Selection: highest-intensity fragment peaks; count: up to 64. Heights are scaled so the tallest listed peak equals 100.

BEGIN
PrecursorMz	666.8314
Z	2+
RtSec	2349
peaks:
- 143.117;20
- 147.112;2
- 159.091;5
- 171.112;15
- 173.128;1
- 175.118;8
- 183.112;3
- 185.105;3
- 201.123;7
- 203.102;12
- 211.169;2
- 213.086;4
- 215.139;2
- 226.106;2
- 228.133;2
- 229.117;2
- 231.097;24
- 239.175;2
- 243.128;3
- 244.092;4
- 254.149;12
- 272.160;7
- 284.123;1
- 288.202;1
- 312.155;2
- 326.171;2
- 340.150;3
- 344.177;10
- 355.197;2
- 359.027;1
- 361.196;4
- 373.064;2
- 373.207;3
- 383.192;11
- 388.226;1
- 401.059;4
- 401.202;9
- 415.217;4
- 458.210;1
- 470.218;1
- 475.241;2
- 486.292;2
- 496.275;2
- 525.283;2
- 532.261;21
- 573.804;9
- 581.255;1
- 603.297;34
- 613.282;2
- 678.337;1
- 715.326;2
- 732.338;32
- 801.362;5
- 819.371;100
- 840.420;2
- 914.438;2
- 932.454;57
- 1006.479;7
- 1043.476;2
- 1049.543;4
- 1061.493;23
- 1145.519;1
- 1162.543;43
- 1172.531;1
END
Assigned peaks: 175.118 y1, 361.196 y2, 475.241 y3, 532.261 y4, 603.297 y5, 732.338 y6, 819.371 y7, 932.454 y8, 1061.493 y9, 1162.543 y10, 171.112 b2, 272.160 b3, 401.202 b4, 458.210 y3-NH3, 801.362 y7-H2O, 914.438 y8-H2O, 1043.476 y9-H2O, 1145.519 y10-NH3, 254.149 b3-H2O, 383.192 b4-H2O, 496.275 b5-H2O, 143.117 a2, 373.207 a4, 173.128 internal VT-CO, 183.112 internal VT-H2O, 201.123 internal VT, 203.102 internal TE-CO, 213.086 internal TE-H2O, 231.097 internal TE, 159.091 imm(W)
First choice: AVTELSEAGNWR
ID confidence: 99%
Modifications: none | Molecular formula: C57H89N17O20 | Calculated mass: 1331.6470 Da | Error: +1.0 ppm | Bonds covered: 10 of 11 | Stretches of unproven order: A1-V2

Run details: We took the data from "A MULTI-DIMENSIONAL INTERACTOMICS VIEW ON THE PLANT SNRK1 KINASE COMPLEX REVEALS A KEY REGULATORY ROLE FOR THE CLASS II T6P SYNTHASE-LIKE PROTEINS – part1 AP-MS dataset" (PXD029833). Organism: Arabidopsis thaliana. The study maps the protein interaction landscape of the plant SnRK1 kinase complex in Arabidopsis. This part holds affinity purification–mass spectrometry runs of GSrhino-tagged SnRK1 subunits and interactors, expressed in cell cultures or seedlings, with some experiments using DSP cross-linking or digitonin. Proteins were proteolysed with trypsin.